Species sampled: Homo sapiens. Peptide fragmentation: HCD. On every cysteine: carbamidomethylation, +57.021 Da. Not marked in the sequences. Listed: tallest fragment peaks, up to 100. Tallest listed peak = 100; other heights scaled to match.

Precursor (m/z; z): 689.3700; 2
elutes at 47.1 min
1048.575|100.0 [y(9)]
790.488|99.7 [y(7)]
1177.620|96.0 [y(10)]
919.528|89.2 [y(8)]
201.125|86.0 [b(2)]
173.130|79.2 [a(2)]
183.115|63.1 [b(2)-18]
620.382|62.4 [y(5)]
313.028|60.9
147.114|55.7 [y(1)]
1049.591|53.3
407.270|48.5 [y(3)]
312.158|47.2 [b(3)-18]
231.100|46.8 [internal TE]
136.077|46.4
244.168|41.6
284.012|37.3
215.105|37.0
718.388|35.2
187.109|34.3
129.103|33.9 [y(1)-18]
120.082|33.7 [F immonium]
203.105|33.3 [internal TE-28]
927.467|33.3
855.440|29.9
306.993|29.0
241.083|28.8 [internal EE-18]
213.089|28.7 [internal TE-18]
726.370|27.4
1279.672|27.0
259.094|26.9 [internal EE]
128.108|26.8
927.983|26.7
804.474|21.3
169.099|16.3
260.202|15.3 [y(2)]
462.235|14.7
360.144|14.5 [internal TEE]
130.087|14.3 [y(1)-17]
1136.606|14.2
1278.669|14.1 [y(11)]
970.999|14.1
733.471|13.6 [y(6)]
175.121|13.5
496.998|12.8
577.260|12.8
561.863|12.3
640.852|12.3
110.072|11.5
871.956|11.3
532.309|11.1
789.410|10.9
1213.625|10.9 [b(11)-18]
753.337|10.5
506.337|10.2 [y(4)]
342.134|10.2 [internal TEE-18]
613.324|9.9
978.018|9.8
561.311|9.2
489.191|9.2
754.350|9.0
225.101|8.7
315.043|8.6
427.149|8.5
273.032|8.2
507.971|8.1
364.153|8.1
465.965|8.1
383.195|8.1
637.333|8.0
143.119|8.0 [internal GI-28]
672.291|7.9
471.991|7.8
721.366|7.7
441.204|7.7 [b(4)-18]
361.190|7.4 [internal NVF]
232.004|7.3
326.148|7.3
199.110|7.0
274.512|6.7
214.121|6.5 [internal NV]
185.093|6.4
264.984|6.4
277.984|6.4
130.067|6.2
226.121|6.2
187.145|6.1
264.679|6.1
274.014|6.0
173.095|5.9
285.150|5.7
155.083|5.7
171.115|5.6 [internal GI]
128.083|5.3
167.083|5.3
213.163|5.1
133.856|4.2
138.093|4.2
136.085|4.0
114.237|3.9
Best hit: VTEEEGINVFLK, 99%
Mods: none
Molecular formula: C62H100N14O21
Precursor error: +4.9 ppm
Share of listed intensity explained: 54%
Cleavages seen: 11 of 11
Protein's organism: Homo sapiens
Observed mass: 1376.725 Da